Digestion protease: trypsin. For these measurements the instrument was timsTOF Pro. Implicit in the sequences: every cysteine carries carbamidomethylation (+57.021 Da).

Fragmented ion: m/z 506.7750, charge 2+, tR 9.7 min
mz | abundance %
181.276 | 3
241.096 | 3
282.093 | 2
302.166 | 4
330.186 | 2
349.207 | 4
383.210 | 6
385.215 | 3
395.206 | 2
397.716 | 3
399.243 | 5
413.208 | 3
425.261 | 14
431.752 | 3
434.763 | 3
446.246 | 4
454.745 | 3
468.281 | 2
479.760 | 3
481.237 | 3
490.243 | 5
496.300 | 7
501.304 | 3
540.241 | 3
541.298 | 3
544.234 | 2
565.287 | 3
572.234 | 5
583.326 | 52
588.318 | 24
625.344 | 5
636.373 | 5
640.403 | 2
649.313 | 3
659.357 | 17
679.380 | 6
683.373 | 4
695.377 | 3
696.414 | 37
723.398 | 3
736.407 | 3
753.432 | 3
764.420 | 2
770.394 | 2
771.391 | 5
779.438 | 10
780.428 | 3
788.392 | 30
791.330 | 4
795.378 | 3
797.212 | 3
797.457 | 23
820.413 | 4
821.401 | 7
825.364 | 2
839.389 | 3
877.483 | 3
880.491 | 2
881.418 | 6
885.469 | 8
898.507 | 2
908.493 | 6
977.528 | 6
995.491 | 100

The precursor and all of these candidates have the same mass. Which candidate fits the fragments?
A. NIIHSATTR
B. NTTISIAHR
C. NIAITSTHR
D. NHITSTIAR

B, i.e. NTTISIAHR. The matched b and y ions number 1 for A, 7 for B, 1 for C and 1 for D.

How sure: almost certain
Peaks accounted for: y3 (383.210); y7 2+ (399.243); b4-NH3 (413.208); y4 (496.300); y5 (583.326); y6-NH3 (679.380); b7-H2O (683.373); y6 (696.414); y7-H2O (779.438); y7-NH3 (780.428); y7 (797.457); b8-NH3 (821.401); y8-H2O (880.491); y8 (898.507)